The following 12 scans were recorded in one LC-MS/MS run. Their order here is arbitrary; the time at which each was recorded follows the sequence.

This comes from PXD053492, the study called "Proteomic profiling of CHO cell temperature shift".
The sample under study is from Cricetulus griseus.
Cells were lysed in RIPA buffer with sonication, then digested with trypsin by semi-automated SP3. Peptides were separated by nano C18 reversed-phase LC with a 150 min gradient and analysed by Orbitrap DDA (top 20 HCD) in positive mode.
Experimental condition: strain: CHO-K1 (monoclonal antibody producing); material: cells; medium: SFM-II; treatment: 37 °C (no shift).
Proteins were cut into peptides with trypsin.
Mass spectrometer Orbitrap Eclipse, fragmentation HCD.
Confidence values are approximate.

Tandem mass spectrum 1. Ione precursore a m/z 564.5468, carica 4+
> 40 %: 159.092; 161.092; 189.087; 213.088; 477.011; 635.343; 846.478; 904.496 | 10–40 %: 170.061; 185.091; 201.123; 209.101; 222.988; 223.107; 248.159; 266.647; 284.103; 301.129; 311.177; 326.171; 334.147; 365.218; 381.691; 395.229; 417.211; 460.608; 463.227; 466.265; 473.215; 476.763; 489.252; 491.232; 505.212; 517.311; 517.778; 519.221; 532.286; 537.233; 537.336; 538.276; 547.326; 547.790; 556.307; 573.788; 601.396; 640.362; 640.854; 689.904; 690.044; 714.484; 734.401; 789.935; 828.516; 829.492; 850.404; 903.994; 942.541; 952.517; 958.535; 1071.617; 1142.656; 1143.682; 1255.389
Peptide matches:
1. TSYPDLAEVHALEALIHFTK (confident)
Fragment matches:
y2+: 248.159
y3+: 395.229
y4+: 532.286
y4++: 266.647
y7+: 829.492
y8+: 958.535
y9+: 1071.617
y10+: 1142.656
y11++: 640.362
y14++: 789.935
y15++: 846.478
y16++: 903.994
y17++: 952.517
y17+++: 635.343
y17++++: 476.763
b2+: 189.087
a2+: 161.092
internal-PDL: 326.171
y17++++ 13C: 477.011
y16++ 13C: 904.496
tR = 118.0 min

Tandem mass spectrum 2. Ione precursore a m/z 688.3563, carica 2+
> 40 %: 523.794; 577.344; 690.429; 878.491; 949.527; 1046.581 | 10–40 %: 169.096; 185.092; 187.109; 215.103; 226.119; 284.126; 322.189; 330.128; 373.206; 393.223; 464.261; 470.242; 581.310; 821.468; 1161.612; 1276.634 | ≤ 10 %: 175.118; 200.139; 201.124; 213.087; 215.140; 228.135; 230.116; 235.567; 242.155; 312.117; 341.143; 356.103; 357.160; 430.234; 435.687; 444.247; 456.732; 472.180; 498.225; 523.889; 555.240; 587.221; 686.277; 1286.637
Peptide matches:
1. VDDPAGMLLAAFR (confident)
Fragment matches:
y1+: 175.118
y2+: 322.189
y3+: 393.223
y4+: 464.261
y5+: 577.344
y6+: 690.429
y7+: 821.468
y8+: 878.491
y9+: 949.527
y10+: 1046.581
y10++: 523.794
y11+: 1161.612
y11++: 581.310
y12+: 1276.634
b2+: 215.103
b3+: 330.128
b6+: 555.240
b7+: 686.277
b3-H2O+: 312.117
a2+: 187.109
internal-PA: 169.096
internal-DP-CO: 185.092
internal-DP: 213.087
internal-PAG: 226.119
internal-DPA: 284.126
internal-DPAG: 341.143
internal-PAGM: 357.160
internal-PAGML: 470.242
tR = 126.6 min

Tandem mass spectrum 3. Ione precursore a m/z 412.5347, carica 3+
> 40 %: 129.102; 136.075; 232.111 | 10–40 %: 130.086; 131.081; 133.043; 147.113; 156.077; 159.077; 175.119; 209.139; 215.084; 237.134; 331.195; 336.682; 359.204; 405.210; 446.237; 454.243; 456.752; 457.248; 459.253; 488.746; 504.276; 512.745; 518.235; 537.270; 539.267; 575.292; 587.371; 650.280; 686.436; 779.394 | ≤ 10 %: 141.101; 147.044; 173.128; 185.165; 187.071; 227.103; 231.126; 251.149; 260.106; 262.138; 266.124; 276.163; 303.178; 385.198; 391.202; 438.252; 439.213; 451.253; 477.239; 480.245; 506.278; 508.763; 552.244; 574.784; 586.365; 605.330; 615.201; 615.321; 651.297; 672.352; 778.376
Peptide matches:
1. SAGELKEMQDK (confident)
Fragment matches:
y1+: 147.113
y2+: 262.138
y5+: 650.280
y6+: 778.376
y7++: 446.237
y9++: 539.267
y10++: 574.784
b2+: 159.077
y1-H2O+: 129.102
y1-NH3+: 130.086
a2+: 131.081
tR = 25.8 min

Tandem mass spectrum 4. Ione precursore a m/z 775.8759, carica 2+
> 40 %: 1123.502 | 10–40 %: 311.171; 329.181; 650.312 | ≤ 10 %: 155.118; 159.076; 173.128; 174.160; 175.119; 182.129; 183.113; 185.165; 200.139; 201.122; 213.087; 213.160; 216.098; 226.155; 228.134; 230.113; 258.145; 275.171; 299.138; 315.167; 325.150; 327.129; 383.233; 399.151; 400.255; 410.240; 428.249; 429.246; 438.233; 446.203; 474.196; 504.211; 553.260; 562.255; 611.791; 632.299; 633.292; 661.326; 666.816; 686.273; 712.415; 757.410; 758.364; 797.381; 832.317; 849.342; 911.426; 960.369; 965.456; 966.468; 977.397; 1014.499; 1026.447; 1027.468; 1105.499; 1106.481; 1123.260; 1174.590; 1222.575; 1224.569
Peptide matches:
1. LSQVPDNFPDYQK (confident)
Fragment matches:
y2+: 275.171
y3+: 438.233
y4+: 553.260
y5+: 650.312
y6+: 797.381
y7+: 911.426
y8+: 1026.447
y9+: 1123.502
y9++: 562.255
y10+: 1222.575
y10++: 611.791
b2+: 201.122
b3+: 329.181
b4+: 428.249
y2-NH3+: 258.145
y5-H2O+: 632.299
y5-NH3+: 633.292
y9-H2O+: 1105.499
y9-NH3+: 1106.481
y11-H2O++: 666.816
b2-H2O+: 183.113
b3-H2O+: 311.171
b4-H2O+: 410.240
a2+: 173.128
a4+: 400.255
internal-QV-CO: 200.139
internal-PD: 213.087
internal-SQ: 216.098
internal-QV: 228.134
internal-SQV: 315.167
internal-PDN: 327.129
internal-PDNF: 474.196
internal-PDYQ: 504.211
internal-PDNFPD: 686.273
tR = 70.3 min

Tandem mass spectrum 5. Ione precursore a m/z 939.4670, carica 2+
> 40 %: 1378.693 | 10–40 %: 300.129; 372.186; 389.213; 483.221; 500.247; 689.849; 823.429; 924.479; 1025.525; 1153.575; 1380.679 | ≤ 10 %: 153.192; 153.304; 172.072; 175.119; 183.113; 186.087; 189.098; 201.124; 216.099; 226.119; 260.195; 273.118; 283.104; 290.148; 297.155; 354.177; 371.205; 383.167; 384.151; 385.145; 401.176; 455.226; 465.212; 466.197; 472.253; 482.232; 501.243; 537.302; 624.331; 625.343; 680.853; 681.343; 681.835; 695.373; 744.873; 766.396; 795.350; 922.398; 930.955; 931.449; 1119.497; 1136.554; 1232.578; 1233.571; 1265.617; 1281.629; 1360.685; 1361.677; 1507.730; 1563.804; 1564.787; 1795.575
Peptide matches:
1. VTNGQPQQTTGAASGGYIK (confident)
Fragment matches:
y2+: 260.195
y5+: 537.302
y6+: 624.331
y7+: 695.373
y8+: 766.396
y9+: 823.429
y10+: 924.479
y11+: 1025.525
y12+: 1153.575
y13+: 1281.629
y14+: 1378.693
y14++: 689.849
y16+: 1563.804
b2+: 201.124
b4+: 372.186
b5+: 500.247
y12-NH3+: 1136.554
y14-H2O+: 1360.685
y14-NH3+: 1361.677
y14-H2O++: 680.853
y14-NH3++: 681.343
y15-H2O++: 744.873
b2-H2O+: 183.113
b3-H2O+: 297.155
b4-H2O+: 354.177
b5-H2O+: 482.232
b5-NH3+: 483.221
a5+: 472.253
precursor-NH3++: 930.955
internal-NG: 172.072
internal-GQ: 186.087
internal-TN: 216.099
internal-QP: 226.119
internal-TNG: 273.118
internal-NGQ: 300.129
internal-TNGQ: 401.176
internal-PQQT: 455.226
precursor-NH3++ 13C: 931.449
tR = 43.9 min

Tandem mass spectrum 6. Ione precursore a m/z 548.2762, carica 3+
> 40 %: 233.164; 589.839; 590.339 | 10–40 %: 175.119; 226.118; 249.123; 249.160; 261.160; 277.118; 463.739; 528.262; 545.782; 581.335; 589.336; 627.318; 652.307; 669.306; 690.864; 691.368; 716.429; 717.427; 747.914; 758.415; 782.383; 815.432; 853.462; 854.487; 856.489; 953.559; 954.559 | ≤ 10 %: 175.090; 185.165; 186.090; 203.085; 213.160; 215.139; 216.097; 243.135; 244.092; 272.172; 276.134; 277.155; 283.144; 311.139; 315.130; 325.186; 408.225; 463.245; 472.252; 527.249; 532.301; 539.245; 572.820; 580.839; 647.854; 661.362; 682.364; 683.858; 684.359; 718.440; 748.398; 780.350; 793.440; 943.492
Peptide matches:
1. FELYFQGPSSSKPR (confident)
Fragment matches:
y1+: 175.119
y2+: 272.172
y6+: 661.362
y7+: 758.415
y8+: 815.432
y8++: 408.225
y9+: 943.492
y9++: 472.252
y10++: 545.782
y11++: 627.318
y12++: 683.858
b2+: 277.118
y9-H2O++: 463.245
y9-NH3++: 463.739
a2+: 249.123
y12++ 13C: 684.359
tR = 70.1 min

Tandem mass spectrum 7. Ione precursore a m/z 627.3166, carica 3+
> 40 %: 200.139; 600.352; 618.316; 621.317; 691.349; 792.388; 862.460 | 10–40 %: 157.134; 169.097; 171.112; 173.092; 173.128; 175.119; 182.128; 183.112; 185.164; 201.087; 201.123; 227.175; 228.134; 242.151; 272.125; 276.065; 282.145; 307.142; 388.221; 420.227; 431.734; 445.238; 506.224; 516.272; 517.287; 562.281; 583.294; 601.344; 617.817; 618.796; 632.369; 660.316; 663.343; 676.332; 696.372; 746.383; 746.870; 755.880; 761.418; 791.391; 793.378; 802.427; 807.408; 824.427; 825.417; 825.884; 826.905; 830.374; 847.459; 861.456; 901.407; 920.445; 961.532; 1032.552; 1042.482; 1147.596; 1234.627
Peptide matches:
1. QVAAEFSDAVTEETVRK (confident)
Fragment matches:
y5+: 632.369
y6+: 761.418
y7+: 862.460
y7++: 431.734
y8+: 961.532
y10+: 1147.596
y11+: 1234.627
y11++: 617.817
y12++: 691.349
y13++: 755.880
y14++: 791.391
y15++: 826.905
b2+: 228.134
y13-H2O++: 746.870
b3-NH3+: 282.145
b8-H2O+: 830.374
b9-H2O+: 901.407
a2+: 200.139
precursor-H2O+++: 621.317
internal-VA: 171.112
internal-AE-CO: 173.092
internal-VT-CO: 173.128
internal-VT-H2O: 183.112
internal-AE: 201.087
internal-VT: 201.123
internal-VAA: 242.151
internal-AAE: 272.125
y11++ 13C: 618.316
tR = 65.1 min

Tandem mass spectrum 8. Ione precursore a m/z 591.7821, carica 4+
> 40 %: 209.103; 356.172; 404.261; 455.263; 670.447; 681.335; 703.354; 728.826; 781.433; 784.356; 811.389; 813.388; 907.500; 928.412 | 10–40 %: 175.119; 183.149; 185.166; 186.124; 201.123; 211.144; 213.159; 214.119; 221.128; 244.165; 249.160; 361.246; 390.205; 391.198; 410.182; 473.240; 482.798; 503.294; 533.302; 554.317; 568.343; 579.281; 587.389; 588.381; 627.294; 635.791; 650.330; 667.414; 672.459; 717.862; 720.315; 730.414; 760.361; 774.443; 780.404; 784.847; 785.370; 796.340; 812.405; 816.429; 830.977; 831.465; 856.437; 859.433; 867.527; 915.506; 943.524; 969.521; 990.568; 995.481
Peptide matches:
1. AHFPLDVQWNDLDYMDTRK (confident)
Fragment matches:
y3+: 404.261
y5+: 650.330
y6+: 813.388
y7+: 928.412
y10++: 635.791
y11++: 728.826
b2+: 209.103
b3+: 356.172
b6+: 681.335
b7+: 780.404
y11-NH3++: 720.315
y12-NH3++: 784.356
internal-FPLD: 473.240
Another precursor seems to contribute: KGIDYSFPSLVLPNPK (3+), giving b2+ 186.124, y2+ 244.165, y4+ 455.263, y5+ 568.343, y6+ 667.414, y8+ 867.527, b9+ 995.481
tR = 97.1 min

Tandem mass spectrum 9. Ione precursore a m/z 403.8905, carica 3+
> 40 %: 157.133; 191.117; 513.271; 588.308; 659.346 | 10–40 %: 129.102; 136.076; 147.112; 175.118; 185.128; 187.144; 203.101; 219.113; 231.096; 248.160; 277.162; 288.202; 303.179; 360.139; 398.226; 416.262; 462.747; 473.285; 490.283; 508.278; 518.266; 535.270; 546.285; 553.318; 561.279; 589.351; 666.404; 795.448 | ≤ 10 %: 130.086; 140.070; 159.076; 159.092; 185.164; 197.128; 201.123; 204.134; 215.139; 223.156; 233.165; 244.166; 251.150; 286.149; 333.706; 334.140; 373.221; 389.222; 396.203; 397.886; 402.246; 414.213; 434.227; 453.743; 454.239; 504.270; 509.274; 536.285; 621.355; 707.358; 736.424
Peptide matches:
1. ALTEELHLQR (confident)
Fragment matches:
y1+: 175.118
y2+: 303.179
y3+: 416.262
y4+: 553.318
y4++: 277.162
y5+: 666.404
y5++: 333.706
y6+: 795.448
y6++: 398.226
y7++: 462.747
y8++: 513.271
b2+: 185.128
b8++: 454.239
y2-NH3+: 286.149
y4-NH3+: 536.285
y6-H2O++: 389.222
y7-H2O++: 453.743
y8-H2O++: 504.270
b9-H2O++: 509.274
a2+: 157.133
precursor-H2O+++: 397.886
internal-TEE: 360.139
Another precursor seems to contribute: HIYFITGETK (3+), giving y1+ 147.112, y2+ 248.160, b2+ 251.150, b3+ 414.213, y4+ 434.227, y5+ 535.270, b4+ 561.279
tR = 54.3 min

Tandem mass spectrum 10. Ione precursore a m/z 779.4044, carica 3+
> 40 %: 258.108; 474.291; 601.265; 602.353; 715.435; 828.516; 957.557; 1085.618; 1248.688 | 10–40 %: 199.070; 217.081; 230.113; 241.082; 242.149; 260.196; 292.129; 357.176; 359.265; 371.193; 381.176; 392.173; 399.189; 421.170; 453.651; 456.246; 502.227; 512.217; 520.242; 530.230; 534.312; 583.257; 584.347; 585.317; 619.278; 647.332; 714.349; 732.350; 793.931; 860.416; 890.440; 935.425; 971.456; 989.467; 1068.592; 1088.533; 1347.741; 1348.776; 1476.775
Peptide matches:
1. ESLSMAIQEVYQELIQDVLK (confident)
Fragment matches:
y2+: 260.196
y3+: 359.265
y4+: 474.291
y5+: 602.353
y6+: 715.435
y7+: 828.516
y8+: 957.557
y9+: 1085.618
y10+: 1248.688
y11+: 1347.741
y12+: 1476.775
b2+: 217.081
b6+: 619.278
b7+: 732.350
b8+: 860.416
b9+: 989.467
b10+: 1088.533
y5-H2O+: 584.347
y5-NH3+: 585.317
y9-NH3+: 1068.592
y9-H2O++: 534.312
y13-H2O++: 793.931
b2-H2O+: 199.070
b4-H2O+: 399.189
b5-H2O+: 530.230
b6-H2O+: 601.265
b7-H2O+: 714.349
b9-H2O+: 971.456
internal-QE-CO: 230.113
internal-IQ: 242.149
internal-QE: 258.108
internal-YQ: 292.129
internal-QEV: 357.176
internal-IQE: 371.193
internal-YQE: 421.170
internal-IQDV: 456.246
internal-QEVY: 520.242
tR = 147.1 min

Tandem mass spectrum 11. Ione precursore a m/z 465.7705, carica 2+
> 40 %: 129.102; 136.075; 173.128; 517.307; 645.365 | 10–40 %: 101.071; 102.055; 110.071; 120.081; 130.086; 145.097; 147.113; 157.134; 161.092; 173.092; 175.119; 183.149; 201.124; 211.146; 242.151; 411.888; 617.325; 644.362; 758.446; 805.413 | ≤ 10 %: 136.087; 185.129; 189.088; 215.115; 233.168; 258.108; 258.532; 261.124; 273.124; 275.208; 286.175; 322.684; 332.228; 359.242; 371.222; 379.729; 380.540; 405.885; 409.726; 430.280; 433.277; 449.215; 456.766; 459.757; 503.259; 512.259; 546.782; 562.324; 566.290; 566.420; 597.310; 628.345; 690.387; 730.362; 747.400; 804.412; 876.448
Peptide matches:
1. TALQSALAR (confident)
Fragment matches:
y1+: 175.119
y3+: 359.242
y4+: 430.280
y5+: 517.307
y6+: 645.365
y7+: 758.446
y7++: 379.729
b2+: 173.092
b3+: 286.175
y6-NH3+: 628.345
a2+: 145.097
precursor-H2O++: 456.766
immonium Q: 101.071
tR = 46.7 min

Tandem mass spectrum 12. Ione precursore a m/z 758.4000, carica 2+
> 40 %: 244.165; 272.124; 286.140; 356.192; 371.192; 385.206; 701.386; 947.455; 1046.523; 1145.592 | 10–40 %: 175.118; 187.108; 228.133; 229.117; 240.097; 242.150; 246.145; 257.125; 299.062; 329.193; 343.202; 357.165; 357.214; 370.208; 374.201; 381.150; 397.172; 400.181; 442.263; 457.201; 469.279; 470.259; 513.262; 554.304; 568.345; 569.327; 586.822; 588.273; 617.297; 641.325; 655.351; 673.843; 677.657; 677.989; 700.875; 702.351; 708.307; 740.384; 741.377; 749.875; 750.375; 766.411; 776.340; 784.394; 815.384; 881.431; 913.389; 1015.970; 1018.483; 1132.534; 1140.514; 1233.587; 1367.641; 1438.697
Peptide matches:
1. AAEVVVYETPQPGR (fairly confident)
Fragment matches:
y1+: 175.118
y3+: 329.193
y5+: 554.304
y6+: 655.351
y7+: 784.394
y8+: 947.455
y9+: 1046.523
y10+: 1145.592
b3+: 272.124
b4+: 371.192
b5+: 470.259
b6+: 569.327
a5+: 442.263
precursor-NH3++: 749.875
precursor-NH3++ 13C: 750.375
tR = 61.7 min